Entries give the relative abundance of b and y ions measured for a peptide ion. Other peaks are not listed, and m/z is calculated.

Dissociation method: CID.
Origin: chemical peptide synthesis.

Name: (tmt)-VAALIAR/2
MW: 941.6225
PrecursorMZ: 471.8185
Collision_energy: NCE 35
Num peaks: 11
175.119 52 y1
246.156 5 y2
272.184 2 y5++
329.239 40 b1
359.240 8 y3
400.276 36 b2
543.361 18 y5
584.397 100 b4
614.398 83 y6
697.481 95 b5
768.518 69 b6

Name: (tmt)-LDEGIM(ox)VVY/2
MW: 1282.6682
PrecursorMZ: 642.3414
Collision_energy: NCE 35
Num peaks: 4
281.150 25 y2
757.429 25 b5
904.465 50 b6
1003.533 100 b7

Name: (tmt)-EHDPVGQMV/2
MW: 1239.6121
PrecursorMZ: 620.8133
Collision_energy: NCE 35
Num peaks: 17
249.127 4 y2
354.679 3 b4++
359.213 2 b1
404.214 9 b5++
432.724 4 b6++
434.207 2 y4
441.711 12 y8++
496.272 6 b2
496.754 100 b7++
562.274 52 b8++
611.299 20 b3
630.328 6 y6
708.351 1 b4
745.355 2 y7
807.420 18 b5
864.441 6 b6
992.500 6 b7

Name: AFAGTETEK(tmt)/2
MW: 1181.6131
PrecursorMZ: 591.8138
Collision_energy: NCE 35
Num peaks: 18
219.113 12 b2
290.150 14 b3
347.171 5 b4
376.276 100 y1
418.732 4 y5++
447.243 20 y6++
448.219 25 b5
482.761 70 y7++
505.318 64 y2
556.295 13 y8++
577.262 37 b6
606.366 80 y3
678.309 23 b7
735.409 64 y4
807.352 37 b8
836.456 16 y5
893.478 32 y6
964.515 11 y7

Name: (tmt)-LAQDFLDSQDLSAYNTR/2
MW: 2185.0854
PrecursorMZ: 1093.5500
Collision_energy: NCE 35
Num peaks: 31
343.254 5 b1
390.210 2 y3
414.291 8 b2
542.350 10 b3
553.273 6 y4
624.310 6 y5
657.377 61 b4
711.342 12 y6
804.445 11 b5
822.879 2 y14++
824.426 76 y7
886.908 1 y15++
917.529 15 b6
922.427 6 y16++
939.453 10 y8
1032.556 100 b7
1067.512 12 y9
1119.588 5 b8
1154.544 95 y10
1247.647 5 b9
1269.571 15 y11
1362.674 55 b10
1382.655 11 y12
1475.758 6 b11
1529.723 51 y13
1562.790 2 b12
1633.827 2 b13
1644.750 6 y14
1796.890 1 b14
1843.846 10 y16
1910.933 1 b15

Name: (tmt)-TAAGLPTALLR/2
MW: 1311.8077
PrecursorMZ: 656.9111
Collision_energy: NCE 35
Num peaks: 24
287.190 12 y5++
288.203 10 y2
331.218 28 b1
392.258 1 y7++
401.287 8 y3
402.255 35 b2
420.769 3 y8++
456.287 3 y9++
472.324 13 y4
473.292 37 b3
491.806 25 y10++
530.314 39 b4
573.372 8 y5
643.398 100 b5
670.425 58 y6
740.450 2 b6
783.509 14 y7
840.530 61 y8
841.498 29 b7
911.567 50 y9
912.535 44 b8
982.604 65 y10
1025.619 37 b9
1138.703 34 b10

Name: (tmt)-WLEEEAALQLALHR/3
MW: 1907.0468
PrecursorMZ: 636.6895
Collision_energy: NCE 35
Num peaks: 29
213.135 1 y3++
248.653 4 y4++
305.195 3 y5++
312.178 24 y2
369.224 4 y6++
416.250 3 b1
425.262 57 y3
461.285 13 y8++
496.299 100 y4
496.804 33 y9++
529.334 59 b2
561.325 6 y10++
609.383 100 y5
625.846 12 y11++
658.376 25 b3
690.367 4 y12++
737.442 83 y6
746.910 3 y13++
787.419 24 b4
850.526 33 y7
867.475 35 b13++
916.461 41 b5
921.563 15 y8
987.498 29 b6
992.600 4 y9
1058.536 84 b7
1171.620 16 b8
1299.678 4 b9
1596.883 2 b12

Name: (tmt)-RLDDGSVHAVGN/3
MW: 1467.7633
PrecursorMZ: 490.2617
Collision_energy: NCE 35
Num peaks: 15
190.082 4 y2
289.151 4 y3
307.695 17 b3++
360.188 3 y4
365.208 19 b4++
370.688 100 y8++
393.719 3 b5++
437.235 6 b6++
555.299 57 b8++
590.817 60 b9++
640.351 18 b10++
668.862 9 b11++
740.369 3 y8
855.396 3 y9
972.531 3 b7

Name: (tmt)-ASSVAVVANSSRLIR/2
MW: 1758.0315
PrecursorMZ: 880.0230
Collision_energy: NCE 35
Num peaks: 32
301.207 7 b1
388.239 12 b2
401.287 9 y3
475.271 21 b3
557.388 5 y4
557.838 5 y10++
574.340 33 b4
593.357 2 y11++
644.420 14 y5
645.377 56 b5
679.883 21 b12++
686.407 5 y13++
729.923 5 y14++
731.452 7 y6
736.425 30 b13++
744.445 51 b6
792.967 100 b14++
843.514 35 b7
845.495 16 y7
914.551 14 b8
916.532 19 y8
1015.601 12 y9
1028.594 12 b9
1114.669 5 y10
1115.626 12 b10
1185.706 7 y11
1202.658 2 b11
1284.775 2 y12
1358.759 9 b12
1458.839 7 y14
1471.843 5 b13
1584.927 33 b14

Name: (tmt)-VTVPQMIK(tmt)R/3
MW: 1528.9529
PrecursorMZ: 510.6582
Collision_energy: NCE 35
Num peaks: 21
175.119 18 y1
323.234 4 y3++
329.239 21 b1
388.754 7 y4++
430.286 30 b2
452.784 2 y5++
501.310 75 y6++
529.355 86 b3
532.377 5 y2
550.844 18 y7++
601.368 100 y8++
626.407 4 b4
645.461 5 y3
678.428 86 b8++
754.466 25 b5
776.501 4 y4
885.507 9 b6
904.560 2 y5
998.591 4 b7
1001.613 32 y6
1201.729 4 y8

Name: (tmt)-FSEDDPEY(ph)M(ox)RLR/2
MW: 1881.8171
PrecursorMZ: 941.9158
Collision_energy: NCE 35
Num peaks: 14
377.239 2 b1
464.271 1 b2
593.313 5 b3
708.340 40 b4
823.367 100 b5
834.369 6 y5
854.860 1 b11++
920.420 4 b6
963.412 9 y6
1049.463 6 b7
1060.465 58 y7
1175.491 18 y8
1290.518 2 y9
1506.593 1 y11